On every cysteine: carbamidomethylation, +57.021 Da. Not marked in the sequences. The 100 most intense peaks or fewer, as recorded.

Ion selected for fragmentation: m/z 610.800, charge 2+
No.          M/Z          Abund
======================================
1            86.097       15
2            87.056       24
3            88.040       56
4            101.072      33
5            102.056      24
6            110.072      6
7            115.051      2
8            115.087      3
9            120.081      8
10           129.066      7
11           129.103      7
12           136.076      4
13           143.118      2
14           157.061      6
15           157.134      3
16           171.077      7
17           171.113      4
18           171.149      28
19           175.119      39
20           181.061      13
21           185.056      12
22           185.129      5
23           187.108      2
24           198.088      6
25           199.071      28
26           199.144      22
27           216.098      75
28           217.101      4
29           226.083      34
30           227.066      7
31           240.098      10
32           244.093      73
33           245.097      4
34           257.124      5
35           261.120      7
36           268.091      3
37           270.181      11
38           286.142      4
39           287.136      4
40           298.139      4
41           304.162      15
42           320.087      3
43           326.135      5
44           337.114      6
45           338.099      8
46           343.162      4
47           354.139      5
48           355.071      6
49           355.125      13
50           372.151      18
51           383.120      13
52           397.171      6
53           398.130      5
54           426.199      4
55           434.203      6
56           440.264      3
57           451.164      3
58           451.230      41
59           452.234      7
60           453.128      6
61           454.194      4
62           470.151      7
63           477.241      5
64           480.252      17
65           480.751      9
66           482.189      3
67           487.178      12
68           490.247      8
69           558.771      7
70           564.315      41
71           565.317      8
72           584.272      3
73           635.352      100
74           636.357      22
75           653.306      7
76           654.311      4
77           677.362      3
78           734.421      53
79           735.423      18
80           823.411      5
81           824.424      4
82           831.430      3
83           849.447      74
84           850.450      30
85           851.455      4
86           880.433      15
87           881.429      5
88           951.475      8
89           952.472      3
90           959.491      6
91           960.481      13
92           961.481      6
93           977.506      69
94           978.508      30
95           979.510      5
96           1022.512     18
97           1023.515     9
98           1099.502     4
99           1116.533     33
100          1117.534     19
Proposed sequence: NEQDVALFER
Chance of being right: 99%
PTMs: none | Chemical formula: C52H81N15O19 | Calculated mass: 1219.5833 Da | Taxon: Paracoccus denitrificans | Order not shown by the fragments: N1-E2
Ion assignments:
mz,ion
635.352,y5
216.098,a2
849.447,y7
244.093,b2
977.506,y8
88.040,immonium D
734.421,y6
451.230,y3
564.315,y4
175.119,y1
226.083,b2-H2O
101.072,immonium Q
850.450,y7 isotope
978.508,y8 isotope
87.056,a1
102.056,immonium E
636.357,y5 isotope
735.423,y6 isotope
372.151,b3
480.252,y8-H2O++
304.162,y2
86.097,immonium L/I
355.125,b3-NH3
960.481,y8-NH3
487.178,b4
480.751,y8-H2O++ isotope
565.317,y4 isotope
120.081,immonium F
227.066,b2-NH3
452.234,y3 isotope
470.151,b4-NH3
434.203,y3-NH3
961.481,y8-NH3 isotope
959.491,y8-H2O
354.139,b3-H2O
185.129,int. AL
979.510,y8 2nd isotope
286.142,int. DVA
245.097,b2 isotope
217.101,a2 isotope
851.455,y7 2nd isotope
171.113,int. VA
343.162,int. QDV
287.136,y2-NH3
831.430,y7-H2O
157.134,int. AL-CO
143.118,int. VA-CO

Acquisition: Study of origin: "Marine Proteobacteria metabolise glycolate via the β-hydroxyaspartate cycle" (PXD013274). Organism(s): Paracoccus denitrificans PD1222. Recorded for this sample: strain: PD1222; material: cells; time: mid-exponential phase; extract: SDS lysate, tryptic peptides (SP3). The peptides result from digestion with trypsin. The experiment used Q Exactive as its mass spectrometer.